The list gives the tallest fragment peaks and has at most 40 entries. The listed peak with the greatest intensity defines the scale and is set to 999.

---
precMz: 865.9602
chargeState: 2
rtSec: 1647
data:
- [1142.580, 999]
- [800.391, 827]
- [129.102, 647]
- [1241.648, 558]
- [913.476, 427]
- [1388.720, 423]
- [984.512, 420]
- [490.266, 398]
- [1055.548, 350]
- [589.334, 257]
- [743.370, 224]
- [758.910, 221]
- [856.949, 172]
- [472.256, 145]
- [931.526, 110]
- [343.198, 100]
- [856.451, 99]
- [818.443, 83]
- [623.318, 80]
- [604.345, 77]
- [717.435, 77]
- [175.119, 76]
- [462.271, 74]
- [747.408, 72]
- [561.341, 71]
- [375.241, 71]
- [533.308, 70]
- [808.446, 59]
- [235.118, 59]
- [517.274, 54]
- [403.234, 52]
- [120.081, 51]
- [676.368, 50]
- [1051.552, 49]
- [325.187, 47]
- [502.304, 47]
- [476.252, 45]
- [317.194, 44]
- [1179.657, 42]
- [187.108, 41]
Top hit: DVKFVSAAIGPEAEAAR, firm, 99%
PTMs: none
Calculated monoisotopic mass: 1729.8999 Da
Matched intensity: 83%
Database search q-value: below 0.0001
Source protein: Phosphoglycerate kinase (pgk, B2UKW8)
Observed mass: 1729.906 Da
Peak identities:
mz,ion
1142.58,y12
800.39,y8
1241.65,y13
913.48,y9
1388.72,y14
984.51,y10
490.27,b4
1055.55,y11
589.33,b5
743.37,y7
758.91,y15^2+
856.95,precursor-18^2+
472.26,b4-18
931.53,b9
343.20,b3
818.44,b8
175.12,y1
462.27,a4
747.41,b7
561.34,a5
375.24,int. VKF
808.45,y16^2+
517.27,y5
120.08,F immonium
676.37,b6
325.19,b3-18
317.19,y3
187.11,a2

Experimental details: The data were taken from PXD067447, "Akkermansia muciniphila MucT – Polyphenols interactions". The sample was prepared from Akkermansia muciniphila ATCC BAA-835. Sample conditions: strain: MucT (ATCC BAA-835); material: cells; medium: basal medium; treatment: vehicle control; time: 21 h. Digested with trypsin. The instrument in this experiment was Orbitrap Exploris 480; ions were fragmented by HCD.